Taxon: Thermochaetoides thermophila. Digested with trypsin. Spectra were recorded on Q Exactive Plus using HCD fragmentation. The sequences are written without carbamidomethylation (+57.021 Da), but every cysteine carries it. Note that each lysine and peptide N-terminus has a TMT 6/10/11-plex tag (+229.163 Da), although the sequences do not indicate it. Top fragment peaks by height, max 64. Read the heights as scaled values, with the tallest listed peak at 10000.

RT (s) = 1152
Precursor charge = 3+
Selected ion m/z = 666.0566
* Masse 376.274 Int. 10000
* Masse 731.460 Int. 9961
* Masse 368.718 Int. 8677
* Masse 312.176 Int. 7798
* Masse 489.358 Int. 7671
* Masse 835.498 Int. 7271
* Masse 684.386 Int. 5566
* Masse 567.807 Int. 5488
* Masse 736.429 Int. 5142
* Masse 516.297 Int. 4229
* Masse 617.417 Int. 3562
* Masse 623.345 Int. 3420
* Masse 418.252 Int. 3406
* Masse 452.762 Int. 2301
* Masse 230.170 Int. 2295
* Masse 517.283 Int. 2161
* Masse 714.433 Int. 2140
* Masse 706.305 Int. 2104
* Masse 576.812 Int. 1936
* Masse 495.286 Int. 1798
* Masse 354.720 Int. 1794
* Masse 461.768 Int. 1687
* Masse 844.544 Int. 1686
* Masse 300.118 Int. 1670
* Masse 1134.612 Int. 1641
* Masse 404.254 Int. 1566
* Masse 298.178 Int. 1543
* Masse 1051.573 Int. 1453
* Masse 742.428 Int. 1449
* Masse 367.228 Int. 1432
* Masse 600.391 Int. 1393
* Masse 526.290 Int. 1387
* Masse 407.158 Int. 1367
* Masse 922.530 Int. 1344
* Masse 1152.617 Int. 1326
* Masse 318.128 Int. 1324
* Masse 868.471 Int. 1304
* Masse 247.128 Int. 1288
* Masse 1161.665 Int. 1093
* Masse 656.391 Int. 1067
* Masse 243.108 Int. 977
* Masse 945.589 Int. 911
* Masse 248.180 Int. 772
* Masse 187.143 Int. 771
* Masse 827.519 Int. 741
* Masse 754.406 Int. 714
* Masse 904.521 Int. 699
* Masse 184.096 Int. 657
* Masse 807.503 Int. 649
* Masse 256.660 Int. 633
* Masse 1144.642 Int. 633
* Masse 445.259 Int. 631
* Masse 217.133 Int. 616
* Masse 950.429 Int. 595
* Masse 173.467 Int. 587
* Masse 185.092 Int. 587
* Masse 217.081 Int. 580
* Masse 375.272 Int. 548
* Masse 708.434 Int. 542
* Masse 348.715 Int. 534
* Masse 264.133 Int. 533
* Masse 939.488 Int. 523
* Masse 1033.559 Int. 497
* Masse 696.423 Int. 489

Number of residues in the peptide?
13 residues in total.

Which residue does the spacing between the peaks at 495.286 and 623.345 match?
Peak-to-peak difference 128.059; matches glutamine (Q), residue mass 128.059.

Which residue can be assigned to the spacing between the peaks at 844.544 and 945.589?
The difference is 101.045, which corresponds to threonine (T), residue mass 101.048.

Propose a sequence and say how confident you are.
HQQLVSETINQIK
How sure: very high, 99%

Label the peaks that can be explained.
217.081,int SE
230.170,intact tag
243.108,int NQ
300.118,int SET-H2O
312.176,b3^2+
318.128,int SET
367.228,b1
368.718,b4^2+
376.274,y1
418.252,b5^2+
452.762,b6-H2O^2+
461.768,b6^2+
489.358,y2
495.286,b2
517.283,b7-H2O^2+
526.290,b7^2+
567.807,b8-H2O^2+
576.812,b8^2+
600.391,y3-NH3
617.417,y3
623.345,b3
708.434,a4
714.433,y4-NH3
731.460,y4
736.429,b4
754.406,b11^2+
807.503,a5
827.519,y5-NH3
835.498,b5
844.544,y5
904.521,b6-H2O
922.530,b6
945.589,y6
1033.559,b7-H2O
1051.573,b7
1134.612,b8-H2O
1144.642,y8-NH3
1152.617,b8
1161.665,y8

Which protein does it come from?
Cullin-1 (CTHT_0039150, G0S3W8, Chaetomium thermophilum), residues 718 to 730.

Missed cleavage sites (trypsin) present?
None were missed.

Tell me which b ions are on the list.
b1, b2, b3, b4, b5, b6, b7, b8 and b11.